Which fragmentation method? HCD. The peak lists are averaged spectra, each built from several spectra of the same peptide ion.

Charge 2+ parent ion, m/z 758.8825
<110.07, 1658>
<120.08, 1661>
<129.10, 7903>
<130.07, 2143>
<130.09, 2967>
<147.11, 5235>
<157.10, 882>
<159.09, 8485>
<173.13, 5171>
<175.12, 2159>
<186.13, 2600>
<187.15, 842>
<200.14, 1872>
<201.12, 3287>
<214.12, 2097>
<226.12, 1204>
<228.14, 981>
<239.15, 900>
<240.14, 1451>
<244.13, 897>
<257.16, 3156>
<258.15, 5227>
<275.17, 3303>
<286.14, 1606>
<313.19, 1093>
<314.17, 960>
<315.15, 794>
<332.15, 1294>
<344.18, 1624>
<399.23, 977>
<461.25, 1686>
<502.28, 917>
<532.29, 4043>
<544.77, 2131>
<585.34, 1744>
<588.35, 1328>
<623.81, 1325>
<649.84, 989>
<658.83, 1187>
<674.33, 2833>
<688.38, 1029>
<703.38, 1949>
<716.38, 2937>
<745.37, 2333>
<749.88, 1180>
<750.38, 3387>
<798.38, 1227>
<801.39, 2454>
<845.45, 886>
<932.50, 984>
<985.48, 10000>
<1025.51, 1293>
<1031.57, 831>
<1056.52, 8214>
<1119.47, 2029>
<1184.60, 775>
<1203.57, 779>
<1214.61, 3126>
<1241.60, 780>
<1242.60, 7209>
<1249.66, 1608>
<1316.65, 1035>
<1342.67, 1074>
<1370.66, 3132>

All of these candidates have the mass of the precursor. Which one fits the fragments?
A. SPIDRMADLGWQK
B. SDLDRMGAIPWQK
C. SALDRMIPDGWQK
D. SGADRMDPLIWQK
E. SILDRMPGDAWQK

Option E. The matched b and y ions number 6 for A, 6 for B, 7 for C, 6 for D and 16 for E.

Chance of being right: 99%
Annotation: 147.11 = y1; 275.17 = y2; 461.25 = y3; 532.29 = y4; 801.39 = y7; 544.77 = y9²⁺; 1203.57 = y10; 1316.65 = y11; 658.83 = y11²⁺; 201.12 = b2; 585.34 = b5; 716.38 = b6; 985.48 = b9; 1056.52 = b10; 1242.60 = b11; 1370.66 = b12; 129.10 = y1-H2O; 130.09 = y1-NH3; 257.16 = y2-H2O; 258.15 = y2-NH3; 173.13 = a2; 688.38 = a6; 1214.61 = a11; 1342.67 = a12; 749.88 = precursor-H2O²⁺; 750.38 = precursor-NH3²⁺; 315.15 = internal-WQ; 159.09 = immonium W